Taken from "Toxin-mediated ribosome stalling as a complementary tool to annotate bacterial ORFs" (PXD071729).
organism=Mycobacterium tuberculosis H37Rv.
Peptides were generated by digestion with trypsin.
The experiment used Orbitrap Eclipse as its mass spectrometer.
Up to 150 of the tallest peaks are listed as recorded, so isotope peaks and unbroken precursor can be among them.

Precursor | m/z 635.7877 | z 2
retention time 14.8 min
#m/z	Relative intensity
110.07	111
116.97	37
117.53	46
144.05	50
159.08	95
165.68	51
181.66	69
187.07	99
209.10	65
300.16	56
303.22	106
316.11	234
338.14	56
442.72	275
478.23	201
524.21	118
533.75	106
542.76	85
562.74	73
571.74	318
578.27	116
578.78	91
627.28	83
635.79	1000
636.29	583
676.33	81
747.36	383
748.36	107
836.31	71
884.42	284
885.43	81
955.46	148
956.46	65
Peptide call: DAEAHAEEDRK
Certainty: 0.99
Chemical formula: C50H79N17O22
Precursor error: +1.8 ppm
Bond coverage: 8 of 10
Residues the ladder does not order: E7-D9
Peaks accounted for: 635.79 precursor^2, 636.29 precursor^2 M+1, 747.36 y6, 884.42 y7, 442.72 y7^2, 316.11 b3, 478.23 y8^2, 955.46 y8, 524.21 b5, 578.27 y10^2, 110.07 imm H, 748.36 y6 M+1, 303.22 y2, 533.75 y9-H2O^2, 187.07 b2, 159.08 a2, 578.78 y10^2 M+1, 542.76 y9^2, 627.28 precursor-NH3^2, 676.33 y5, 562.74 b10^2, 956.46 y8 M+1, 209.10 AH internal